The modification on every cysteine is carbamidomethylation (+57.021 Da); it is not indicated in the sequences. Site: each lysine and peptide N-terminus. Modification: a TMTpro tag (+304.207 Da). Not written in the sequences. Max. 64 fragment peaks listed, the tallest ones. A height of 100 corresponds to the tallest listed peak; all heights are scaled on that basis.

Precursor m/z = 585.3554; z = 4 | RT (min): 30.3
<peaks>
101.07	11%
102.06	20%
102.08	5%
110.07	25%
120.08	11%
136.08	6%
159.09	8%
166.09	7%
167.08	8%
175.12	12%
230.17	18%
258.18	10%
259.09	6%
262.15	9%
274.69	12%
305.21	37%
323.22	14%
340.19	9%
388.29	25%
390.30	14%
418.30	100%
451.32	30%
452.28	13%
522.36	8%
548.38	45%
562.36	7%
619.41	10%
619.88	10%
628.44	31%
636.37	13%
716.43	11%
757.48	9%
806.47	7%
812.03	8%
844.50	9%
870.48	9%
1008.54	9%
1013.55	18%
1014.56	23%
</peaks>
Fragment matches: 451.32 y1 | 548.38 y2 | 274.69 y2++ | 806.47 y4 | 619.88 y5++ | 418.30 b1 | 628.44 b3 | 757.48 b4 | 390.30 a1 | 340.19 PIE internal | 101.07 imm(Q) | 102.06 imm(E) | 305.21 tag ion
Hits:
- IPIESQQKEEPK, confident
Modifications: only the fixed ones; Formula: C86[13C]21H179N19[15N]6O31; Monoisotopic mass: 2337.3725 Da; Precursor error: +8.5 ppm; Intensity explained: 53%; Bonds covered: 7 of 11; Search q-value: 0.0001; Protein match: APC membrane recruitment protein 2 (Amer2, Q8CCJ4); Residues: 497-508; Species: Mus musculus

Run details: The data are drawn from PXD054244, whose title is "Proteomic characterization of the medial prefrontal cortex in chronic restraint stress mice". The analysed material came from Mus musculus. Recorded for this sample: material: medial prefrontal cortex. Enzymatic digestion was performed using trypsin. Spectrometer: Orbitrap Fusion Lumos.